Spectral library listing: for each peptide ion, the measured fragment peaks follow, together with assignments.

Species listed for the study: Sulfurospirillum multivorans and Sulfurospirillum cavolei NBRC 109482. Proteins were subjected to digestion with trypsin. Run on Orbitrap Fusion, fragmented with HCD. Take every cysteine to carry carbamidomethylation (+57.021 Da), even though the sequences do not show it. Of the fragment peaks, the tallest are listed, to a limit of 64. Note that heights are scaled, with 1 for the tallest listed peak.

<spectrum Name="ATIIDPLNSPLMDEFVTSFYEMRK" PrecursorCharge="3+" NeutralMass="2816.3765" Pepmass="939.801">
<ions>
  <ion mz="120.081" intensity="0.09" ion="imm. F"/>
  <ion mz="136.076" intensity="0.05" ion="imm. Y"/>
  <ion mz="145.097" intensity="0.04" ion="a2"/>
  <ion mz="155.082" intensity="0.06" ion="b2-H2O"/>
  <ion mz="157.134" intensity="0.09"/>
  <ion mz="173.092" intensity="0.14" ion="b2"/>
  <ion mz="173.450" intensity="0.14"/>
  <ion mz="173.455" intensity="0.24"/>
  <ion mz="183.149" intensity="0.12" ion="internal-PL-CO"/>
  <ion mz="185.128" intensity="0.18"/>
  <ion mz="187.144" intensity="0.04" ion="internal-TI-CO"/>
  <ion mz="199.181" intensity="0.13" ion="internal-II-CO"/>
  <ion mz="202.082" intensity="0.05" ion="internal-NS"/>
  <ion mz="211.144" intensity="0.14" ion="internal-PL"/>
  <ion mz="213.087" intensity="0.05" ion="internal-DP"/>
  <ion mz="213.160" intensity="0.04"/>
  <ion mz="215.139" intensity="0.06" ion="internal-TI"/>
  <ion mz="227.176" intensity="0.05" ion="internal-II"/>
  <ion mz="268.165" intensity="1.00" ion="b3-H2O"/>
  <ion mz="284.197" intensity="0.12"/>
  <ion mz="286.176" intensity="0.25" ion="b3"/>
  <ion mz="325.187" intensity="0.13" ion="internal-PLN"/>
  <ion mz="326.171" intensity="0.07" ion="internal-IDP"/>
  <ion mz="342.202" intensity="0.19" ion="internal-IID"/>
  <ion mz="371.265" intensity="0.08" ion="a4"/>
  <ion mz="383.193" intensity="0.07"/>
  <ion mz="394.208" intensity="0.04"/>
  <ion mz="395.192" intensity="0.04"/>
  <ion mz="399.260" intensity="0.08" ion="b4"/>
  <ion mz="412.219" intensity="0.16" ion="internal-PLNS"/>
  <ion mz="434.255" intensity="0.09" ion="y3"/>
  <ion mz="440.214" intensity="0.05" ion="internal-DPLN"/>
  <ion mz="457.211" intensity="0.07" ion="internal-PLMD"/>
  <ion mz="496.277" intensity="0.06" ion="b5-H2O"/>
  <ion mz="514.287" intensity="0.09" ion="b5"/>
  <ion mz="527.247" intensity="0.11"/>
  <ion mz="563.297" intensity="0.07" ion="y4"/>
  <ion mz="726.361" intensity="0.11" ion="y5"/>
  <ion mz="768.706" intensity="0.07"/>
  <ion mz="850.389" intensity="0.05"/>
  <ion mz="851.395" intensity="0.06"/>
  <ion mz="868.424" intensity="0.08"/>
  <ion mz="873.429" intensity="0.09" ion="y6"/>
  <ion mz="946.950" intensity="0.31" ion="y15²⁺"/>
  <ion mz="960.462" intensity="0.15" ion="y7"/>
  <ion mz="990.466" intensity="0.16" ion="y16²⁺"/>
  <ion mz="1038.979" intensity="0.06" ion="y17-NH3²⁺"/>
  <ion mz="1047.488" intensity="0.19" ion="y17²⁺"/>
  <ion mz="1053.043" intensity="0.07"/>
  <ion mz="1056.505" intensity="0.05"/>
  <ion mz="1061.509" intensity="0.30" ion="y8"/>
  <ion mz="1104.031" intensity="0.07" ion="y18²⁺"/>
  <ion mz="1143.552" intensity="0.07" ion="y9-NH3"/>
  <ion mz="1144.051" intensity="0.13" ion="y19-NH3²⁺"/>
  <ion mz="1152.556" intensity="0.83" ion="y19²⁺"/>
  <ion mz="1160.578" intensity="0.12" ion="y9"/>
  <ion mz="1201.563" intensity="0.06" ion="y20-NH3²⁺"/>
  <ion mz="1210.067" intensity="0.23" ion="y20²⁺"/>
  <ion mz="1266.602" intensity="0.05" ion="y21²⁺"/>
  <ion mz="1307.645" intensity="0.08" ion="y10"/>
  <ion mz="1436.691" intensity="0.11" ion="y11"/>
  <ion mz="1551.717" intensity="0.08" ion="y12"/>
  <ion mz="1682.752" intensity="0.05" ion="y13"/>
  <ion mz="1892.897" intensity="0.08" ion="y15"/>
</ions>
</spectrum>
Match confidence: 0.99

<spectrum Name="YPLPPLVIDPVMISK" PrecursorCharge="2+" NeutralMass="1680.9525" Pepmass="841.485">
<ions>
  <ion mz="104.053" intensity="0.02" ion="imm. M"/>
  <ion mz="110.071" intensity="0.02"/>
  <ion mz="120.081" intensity="0.06"/>
  <ion mz="129.102" intensity="0.10" ion="y1-H2O"/>
  <ion mz="130.086" intensity="0.03" ion="y1-NH3"/>
  <ion mz="136.076" intensity="0.13" ion="imm. Y"/>
  <ion mz="147.113" intensity="0.07" ion="y1"/>
  <ion mz="159.092" intensity="0.02"/>
  <ion mz="169.133" intensity="0.02" ion="internal-PV-CO"/>
  <ion mz="173.452" intensity="0.07"/>
  <ion mz="175.119" intensity="0.02"/>
  <ion mz="183.149" intensity="0.06" ion="internal-PL-CO"/>
  <ion mz="187.108" intensity="0.02"/>
  <ion mz="197.128" intensity="0.02" ion="internal-PV"/>
  <ion mz="201.123" intensity="0.02" ion="internal-IS"/>
  <ion mz="211.144" intensity="0.08" ion="internal-PL"/>
  <ion mz="216.134" intensity="0.02" ion="y2-H2O"/>
  <ion mz="229.118" intensity="0.03" ion="internal-ID"/>
  <ion mz="233.128" intensity="0.17" ion="a2"/>
  <ion mz="234.145" intensity="0.13" ion="y2"/>
  <ion mz="261.123" intensity="0.30" ion="b2"/>
  <ion mz="308.197" intensity="0.04" ion="internal-PLP"/>
  <ion mz="310.212" intensity="0.02" ion="internal-PLV"/>
  <ion mz="328.169" intensity="0.02" ion="internal-PVM"/>
  <ion mz="347.229" intensity="0.06" ion="y3"/>
  <ion mz="356.197" intensity="0.07" ion="b3-H2O"/>
  <ion mz="374.207" intensity="0.11" ion="b3"/>
  <ion mz="407.265" intensity="0.06" ion="internal-PPLV"/>
  <ion mz="441.253" intensity="0.02" ion="internal-PVMI"/>
  <ion mz="471.260" intensity="0.06" ion="b4"/>
  <ion mz="478.270" intensity="0.05" ion="y4"/>
  <ion mz="520.350" intensity="0.05" ion="internal-PPLVI"/>
  <ion mz="538.325" intensity="0.02" ion="internal-PLVID"/>
  <ion mz="553.318" intensity="0.03"/>
  <ion mz="573.288" intensity="0.03"/>
  <ion mz="606.357" intensity="0.07" ion="y11²⁺"/>
  <ion mz="635.377" intensity="0.19" ion="internal-PPLVID"/>
  <ion mz="645.880" intensity="0.01" ion="y12-H2O²⁺"/>
  <ion mz="654.884" intensity="1.00" ion="y12²⁺"/>
  <ion mz="669.367" intensity="0.02"/>
  <ion mz="674.391" intensity="0.27" ion="y6"/>
  <ion mz="681.397" intensity="0.02" ion="b6"/>
  <ion mz="780.467" intensity="0.03" ion="b7"/>
  <ion mz="789.419" intensity="0.06" ion="y7"/>
  <ion mz="818.477" intensity="0.02"/>
  <ion mz="831.498" intensity="0.05"/>
  <ion mz="849.396" intensity="0.02"/>
  <ion mz="902.502" intensity="0.08" ion="y8"/>
  <ion mz="962.539" intensity="0.06"/>
  <ion mz="989.554" intensity="0.02"/>
  <ion mz="1001.571" intensity="0.06" ion="y9"/>
  <ion mz="1008.577" intensity="0.09" ion="b9"/>
  <ion mz="1018.063" intensity="0.04"/>
  <ion mz="1075.623" intensity="0.05"/>
  <ion mz="1109.515" intensity="0.03"/>
  <ion mz="1110.518" intensity="0.03"/>
  <ion mz="1114.655" intensity="0.03" ion="y10"/>
  <ion mz="1162.654" intensity="0.01"/>
  <ion mz="1204.698" intensity="0.04" ion="b11"/>
  <ion mz="1211.708" intensity="0.16" ion="y11"/>
  <ion mz="1308.761" intensity="0.27" ion="y12"/>
  <ion mz="1324.674" intensity="0.02"/>
  <ion mz="1335.741" intensity="0.03" ion="b12"/>
  <ion mz="1421.845" intensity="0.04" ion="y13"/>
</ions>
</spectrum>
Match confidence: 0.99

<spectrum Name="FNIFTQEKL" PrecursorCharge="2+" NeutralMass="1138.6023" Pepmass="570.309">
<ions>
  <ion mz="103.054" intensity="0.03"/>
  <ion mz="120.081" intensity="0.02" ion="imm. F"/>
  <ion mz="129.102" intensity="0.32"/>
  <ion mz="130.086" intensity="0.02"/>
  <ion mz="132.102" intensity="0.02" ion="y1"/>
  <ion mz="136.076" intensity="0.02"/>
  <ion mz="141.066" intensity="0.04"/>
  <ion mz="147.113" intensity="0.05"/>
  <ion mz="159.077" intensity="0.03"/>
  <ion mz="165.102" intensity="0.02"/>
  <ion mz="175.087" intensity="0.03"/>
  <ion mz="175.119" intensity="0.02"/>
  <ion mz="187.072" intensity="0.03"/>
  <ion mz="200.140" intensity="0.07" ion="internal-NI-CO"/>
  <ion mz="217.097" intensity="0.21"/>
  <ion mz="228.135" intensity="0.03" ion="internal-NI"/>
  <ion mz="230.114" intensity="0.07" ion="internal-TQ"/>
  <ion mz="233.165" intensity="0.04" ion="internal-IF-CO"/>
  <ion mz="234.124" intensity="0.11" ion="a2"/>
  <ion mz="240.098" intensity="0.02" ion="internal-QE-H2O"/>
  <ion mz="240.135" intensity="0.13" ion="internal-EK-H2O"/>
  <ion mz="242.186" intensity="0.02" ion="y2-H2O"/>
  <ion mz="243.171" intensity="0.02" ion="y2-NH3"/>
  <ion mz="245.092" intensity="0.20" ion="b2-NH3"/>
  <ion mz="249.124" intensity="0.02" ion="internal-FT"/>
  <ion mz="258.109" intensity="0.07" ion="internal-QE"/>
  <ion mz="258.145" intensity="0.05" ion="internal-EK"/>
  <ion mz="260.197" intensity="0.20" ion="y2"/>
  <ion mz="261.160" intensity="0.04" ion="internal-IF"/>
  <ion mz="262.119" intensity="1.00" ion="b2"/>
  <ion mz="330.182" intensity="0.19"/>
  <ion mz="347.208" intensity="0.02" ion="a3"/>
  <ion mz="358.176" intensity="0.03" ion="b3-NH3"/>
  <ion mz="359.157" intensity="0.09" ion="internal-TQE"/>
  <ion mz="359.172" intensity="0.04" ion="internal-FTQ-H2O"/>
  <ion mz="368.193" intensity="0.04" ion="internal-QEK-H2O"/>
  <ion mz="369.177" intensity="0.02"/>
  <ion mz="371.229" intensity="0.06" ion="y3-H2O"/>
  <ion mz="375.203" intensity="0.12" ion="b3"/>
  <ion mz="377.182" intensity="0.04" ion="internal-FTQ"/>
  <ion mz="386.204" intensity="0.04" ion="internal-QEK"/>
  <ion mz="389.240" intensity="0.10" ion="y3"/>
  <ion mz="432.229" intensity="0.03"/>
  <ion mz="477.250" intensity="0.11"/>
  <ion mz="478.231" intensity="0.02"/>
  <ion mz="487.253" intensity="0.03" ion="internal-TQEK"/>
  <ion mz="499.288" intensity="0.05" ion="y4-H2O"/>
  <ion mz="500.272" intensity="0.06" ion="y4-NH3"/>
  <ion mz="506.225" intensity="0.11" ion="internal-FTQE"/>
  <ion mz="517.299" intensity="0.06" ion="y4"/>
  <ion mz="600.337" intensity="0.03" ion="y5-H2O"/>
  <ion mz="618.347" intensity="0.37" ion="y5"/>
  <ion mz="619.310" intensity="0.04"/>
  <ion mz="634.321" intensity="0.03"/>
  <ion mz="747.406" intensity="0.09" ion="y6-H2O"/>
  <ion mz="765.416" intensity="0.52" ion="y6"/>
  <ion mz="770.443" intensity="0.02"/>
  <ion mz="834.441" intensity="0.02"/>
  <ion mz="860.490" intensity="0.03" ion="y7-H2O"/>
  <ion mz="878.500" intensity="0.31" ion="y7"/>
  <ion mz="887.413" intensity="0.02"/>
  <ion mz="975.516" intensity="0.03" ion="y8-NH3"/>
  <ion mz="992.543" intensity="0.11" ion="y8"/>
  <ion mz="1003.512" intensity="0.02"/>
</ions>
</spectrum>
Match confidence: 0.99

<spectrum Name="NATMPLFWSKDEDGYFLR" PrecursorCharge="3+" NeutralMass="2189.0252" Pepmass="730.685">
<ions>
  <ion mz="120.081" intensity="0.41" ion="imm. F"/>
  <ion mz="129.102" intensity="0.30"/>
  <ion mz="136.076" intensity="0.35" ion="imm. Y"/>
  <ion mz="141.066" intensity="0.17"/>
  <ion mz="147.113" intensity="0.22"/>
  <ion mz="158.092" intensity="0.54" ion="a2"/>
  <ion mz="159.092" intensity="0.10" ion="imm. W"/>
  <ion mz="173.129" intensity="0.11"/>
  <ion mz="173.451" intensity="0.30"/>
  <ion mz="175.119" intensity="0.16" ion="y1"/>
  <ion mz="183.149" intensity="0.19"/>
  <ion mz="186.087" intensity="0.46" ion="b2"/>
  <ion mz="187.144" intensity="0.10"/>
  <ion mz="203.085" intensity="0.24"/>
  <ion mz="211.144" intensity="0.32"/>
  <ion mz="213.087" intensity="0.15"/>
  <ion mz="217.082" intensity="0.37"/>
  <ion mz="233.165" intensity="0.42"/>
  <ion mz="245.077" intensity="0.59"/>
  <ion mz="261.160" intensity="0.24"/>
  <ion mz="269.124" intensity="0.44" ion="b3-H2O"/>
  <ion mz="287.135" intensity="0.18" ion="b3"/>
  <ion mz="302.153" intensity="0.16"/>
  <ion mz="330.181" intensity="0.14"/>
  <ion mz="332.193" intensity="0.30"/>
  <ion mz="348.192" intensity="0.12"/>
  <ion mz="358.213" intensity="0.21" ion="internal-PLF"/>
  <ion mz="374.120" intensity="0.24"/>
  <ion mz="445.277" intensity="0.28"/>
  <ion mz="457.157" intensity="0.54"/>
  <ion mz="475.168" intensity="0.29"/>
  <ion mz="570.241" intensity="0.25"/>
  <ion mz="655.357" intensity="0.33" ion="y5"/>
  <ion mz="659.409" intensity="0.14"/>
  <ion mz="708.335" intensity="0.15" ion="y11²⁺"/>
  <ion mz="718.390" intensity="0.11"/>
  <ion mz="773.453" intensity="0.49"/>
  <ion mz="781.869" intensity="0.30" ion="y12²⁺"/>
  <ion mz="808.458" intensity="0.15"/>
  <ion mz="838.411" intensity="0.10" ion="y13²⁺"/>
  <ion mz="855.495" intensity="0.10"/>
  <ion mz="872.522" intensity="0.99"/>
  <ion mz="874.451" intensity="0.19"/>
  <ion mz="875.456" intensity="0.23"/>
  <ion mz="885.505" intensity="0.38"/>
  <ion mz="886.937" intensity="1.00" ion="y14²⁺"/>
  <ion mz="899.427" intensity="0.13" ion="y7"/>
  <ion mz="952.454" intensity="0.19" ion="y15²⁺"/>
  <ion mz="955.525" intensity="0.17"/>
  <ion mz="973.521" intensity="0.12"/>
  <ion mz="974.524" intensity="0.25"/>
  <ion mz="985.606" intensity="0.32"/>
  <ion mz="1000.532" intensity="0.23"/>
  <ion mz="1002.981" intensity="0.17" ion="y16²⁺"/>
  <ion mz="1014.454" intensity="0.24" ion="y8"/>
  <ion mz="1086.656" intensity="0.30"/>
  <ion mz="1087.607" intensity="0.13"/>
  <ion mz="1123.554" intensity="0.12"/>
  <ion mz="1142.549" intensity="0.13" ion="y9"/>
  <ion mz="1158.645" intensity="0.18"/>
  <ion mz="1200.649" intensity="0.26"/>
  <ion mz="1215.695" intensity="0.11"/>
  <ion mz="1229.582" intensity="0.35" ion="y10"/>
  <ion mz="1415.661" intensity="0.21" ion="y11"/>
</ions>
</spectrum>
Match confidence: 0.99